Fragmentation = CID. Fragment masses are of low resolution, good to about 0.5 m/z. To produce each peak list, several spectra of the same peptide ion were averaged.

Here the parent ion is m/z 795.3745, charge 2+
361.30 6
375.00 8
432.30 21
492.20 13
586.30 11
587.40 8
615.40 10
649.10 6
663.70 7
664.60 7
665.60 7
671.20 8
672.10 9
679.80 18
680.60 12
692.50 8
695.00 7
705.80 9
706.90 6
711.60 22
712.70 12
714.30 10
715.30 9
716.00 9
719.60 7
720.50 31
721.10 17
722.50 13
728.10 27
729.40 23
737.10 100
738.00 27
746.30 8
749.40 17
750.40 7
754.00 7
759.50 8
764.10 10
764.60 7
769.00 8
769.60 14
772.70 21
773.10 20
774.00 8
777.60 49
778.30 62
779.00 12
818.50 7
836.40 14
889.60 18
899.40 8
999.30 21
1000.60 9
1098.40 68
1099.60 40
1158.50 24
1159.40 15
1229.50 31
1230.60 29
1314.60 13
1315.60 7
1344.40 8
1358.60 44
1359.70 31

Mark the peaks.
361.30 y3, 492.20 y4, 1158.50 y10, 1314.60 y11, 432.30 b3, 692.50 b5, 749.40 b6, 836.40 b7, 999.30 b8, 1098.40 b9, 1229.50 b10, 615.40 b10²⁺, 1358.60 b11, 737.10 b12²⁺, 818.50 b7-H2O, 750.40 b6 isotope, 1099.60 b9 isotope, 1159.40 y10 isotope, 1230.60 b10 isotope, 1315.60 y11 isotope, 1359.70 b11 isotope

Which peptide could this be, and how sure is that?
FQRPYGSYVMENV
Assignment confidence: almost certain

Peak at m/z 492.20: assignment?
Identity of m/z 492.20: y4 - the last 4 residues (MENV), charge 1+.

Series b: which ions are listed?
b3, b5, b6, b7, b8, b9, b10, b11 and b12.